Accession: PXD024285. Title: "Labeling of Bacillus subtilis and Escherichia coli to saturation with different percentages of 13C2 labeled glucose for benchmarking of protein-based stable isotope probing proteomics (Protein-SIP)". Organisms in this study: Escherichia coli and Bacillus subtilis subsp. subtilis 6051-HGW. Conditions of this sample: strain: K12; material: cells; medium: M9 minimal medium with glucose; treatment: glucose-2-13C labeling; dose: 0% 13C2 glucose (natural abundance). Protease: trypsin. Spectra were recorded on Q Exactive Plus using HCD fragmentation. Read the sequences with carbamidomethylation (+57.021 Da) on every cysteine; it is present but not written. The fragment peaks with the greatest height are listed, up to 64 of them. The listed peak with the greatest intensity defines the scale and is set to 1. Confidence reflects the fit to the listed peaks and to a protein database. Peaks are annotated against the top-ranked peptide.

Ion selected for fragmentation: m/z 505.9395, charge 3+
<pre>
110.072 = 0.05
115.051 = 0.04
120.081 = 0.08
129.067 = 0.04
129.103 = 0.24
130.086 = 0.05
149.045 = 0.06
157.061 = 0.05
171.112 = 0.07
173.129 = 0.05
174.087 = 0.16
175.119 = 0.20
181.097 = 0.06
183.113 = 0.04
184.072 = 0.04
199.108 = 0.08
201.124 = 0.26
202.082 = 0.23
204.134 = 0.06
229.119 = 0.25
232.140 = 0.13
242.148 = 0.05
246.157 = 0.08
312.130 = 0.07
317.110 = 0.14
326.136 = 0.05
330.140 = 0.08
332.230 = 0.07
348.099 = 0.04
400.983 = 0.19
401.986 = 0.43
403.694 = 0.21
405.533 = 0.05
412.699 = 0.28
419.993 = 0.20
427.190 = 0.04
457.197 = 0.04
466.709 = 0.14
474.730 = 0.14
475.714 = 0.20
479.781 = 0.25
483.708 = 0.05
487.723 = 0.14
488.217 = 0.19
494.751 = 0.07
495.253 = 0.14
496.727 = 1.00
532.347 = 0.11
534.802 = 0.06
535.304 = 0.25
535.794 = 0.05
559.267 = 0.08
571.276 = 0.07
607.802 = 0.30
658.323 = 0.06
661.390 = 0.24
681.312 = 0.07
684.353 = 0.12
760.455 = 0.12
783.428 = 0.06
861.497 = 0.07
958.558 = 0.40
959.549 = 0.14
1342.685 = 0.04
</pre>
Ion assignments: 129.103 = y1-H2O; 130.086 = y1-NH3; 174.087 = a2; 184.072 = b2-H2O; 202.082 = b2; 204.134 = y2; 317.110 = b3; 332.230 = y3; 479.781 = y9++; 532.347 = y5; 534.802 = y10-H2O++; 535.304 = y10-NH3++; 661.390 = y6; 760.455 = y7; 861.497 = y8; 958.558 = y9
Likeliest peptide: NSDIQPTVESLKGK
Posterior probability: 0.99
Mods: none
Formula: C64H110N18O24
Precursor error: +1.7 ppm
Cleavages seen: 9 of 13
From protein: Histidine-binding periplasmic protein (hisJ, P0AEU2)
Protein positions: 121-134
Taxon: Escherichia coli